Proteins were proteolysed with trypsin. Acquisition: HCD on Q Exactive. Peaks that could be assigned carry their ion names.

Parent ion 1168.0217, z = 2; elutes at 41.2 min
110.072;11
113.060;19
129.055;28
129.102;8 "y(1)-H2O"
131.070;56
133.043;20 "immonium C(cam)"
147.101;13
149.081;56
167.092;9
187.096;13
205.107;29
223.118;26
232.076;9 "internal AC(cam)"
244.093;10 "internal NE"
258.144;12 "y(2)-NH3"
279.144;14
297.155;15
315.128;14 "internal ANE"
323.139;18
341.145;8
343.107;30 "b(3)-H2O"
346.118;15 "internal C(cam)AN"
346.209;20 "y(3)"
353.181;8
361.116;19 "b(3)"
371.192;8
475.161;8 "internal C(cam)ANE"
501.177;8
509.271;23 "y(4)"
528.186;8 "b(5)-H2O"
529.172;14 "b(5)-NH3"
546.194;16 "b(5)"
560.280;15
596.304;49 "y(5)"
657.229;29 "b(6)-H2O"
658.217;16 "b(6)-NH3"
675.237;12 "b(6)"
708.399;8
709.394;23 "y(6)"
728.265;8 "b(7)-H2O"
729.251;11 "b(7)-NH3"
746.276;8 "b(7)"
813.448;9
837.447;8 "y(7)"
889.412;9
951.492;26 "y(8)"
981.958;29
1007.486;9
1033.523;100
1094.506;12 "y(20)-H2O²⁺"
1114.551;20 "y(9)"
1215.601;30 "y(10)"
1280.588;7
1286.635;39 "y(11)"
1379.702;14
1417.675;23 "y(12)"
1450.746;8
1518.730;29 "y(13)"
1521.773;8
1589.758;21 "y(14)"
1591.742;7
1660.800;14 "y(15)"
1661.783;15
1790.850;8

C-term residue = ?
Lysine (K).

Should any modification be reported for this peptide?
Yes. Modification entry: carbamidomethylation on C3.

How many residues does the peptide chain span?
Residue count: 21.

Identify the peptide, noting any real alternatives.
{"EAC(cam)ANEAATMATYNQLSYAQK": 0.99}

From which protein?
Stabilin-2 (STAB2, Q8WWQ8), residues 2218 to 2238.

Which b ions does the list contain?
b3, b5, b6 and b7.

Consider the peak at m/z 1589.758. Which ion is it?
The ion y(14) accounts for m/z 1589.758: the last 14 residues (ATMATYNQLSYAQK), charge 1+.

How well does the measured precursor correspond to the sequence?
The calculated value is m/z 1168.0201, and the resulting error is +1.4 ppm.